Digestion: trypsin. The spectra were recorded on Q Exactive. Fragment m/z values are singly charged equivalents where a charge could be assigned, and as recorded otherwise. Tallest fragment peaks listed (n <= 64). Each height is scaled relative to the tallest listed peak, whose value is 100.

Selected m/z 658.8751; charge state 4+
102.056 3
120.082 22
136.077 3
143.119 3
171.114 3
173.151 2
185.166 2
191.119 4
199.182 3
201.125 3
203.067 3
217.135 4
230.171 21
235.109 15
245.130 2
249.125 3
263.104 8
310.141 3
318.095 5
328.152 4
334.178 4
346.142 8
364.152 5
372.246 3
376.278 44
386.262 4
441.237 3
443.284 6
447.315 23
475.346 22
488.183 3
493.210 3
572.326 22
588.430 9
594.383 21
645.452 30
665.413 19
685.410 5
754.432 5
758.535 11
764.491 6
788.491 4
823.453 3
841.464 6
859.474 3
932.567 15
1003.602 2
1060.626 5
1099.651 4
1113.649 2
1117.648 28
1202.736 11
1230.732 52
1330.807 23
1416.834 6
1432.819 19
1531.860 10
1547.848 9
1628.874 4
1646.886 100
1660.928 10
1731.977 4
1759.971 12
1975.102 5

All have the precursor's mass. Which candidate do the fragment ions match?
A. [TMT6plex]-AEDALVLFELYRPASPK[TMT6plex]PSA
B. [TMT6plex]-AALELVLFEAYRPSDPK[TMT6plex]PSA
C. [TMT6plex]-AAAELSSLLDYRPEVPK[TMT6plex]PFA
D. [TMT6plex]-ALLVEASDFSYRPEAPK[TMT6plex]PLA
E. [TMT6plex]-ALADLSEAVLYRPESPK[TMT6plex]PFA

Answer: C
Matches among the b and y ions: 0 for A, 2 for B, 11 for C, 0 for D and 3 for E.

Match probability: 0.99
Annotated peaks: 572.326 -> b4, 120.082 -> immonium F, 230.171 -> intact tag, 1432.819 -> y10, 1660.928 -> y12, 1547.848 -> y11, 443.284 -> b3, 841.464 -> b7-H2O, 685.410 -> b5, 334.178 -> y3, 788.491 -> y5, 859.474 -> b7, 102.056 -> immonium E, 136.077 -> immonium Y, 372.246 -> b2, 1113.649 -> y8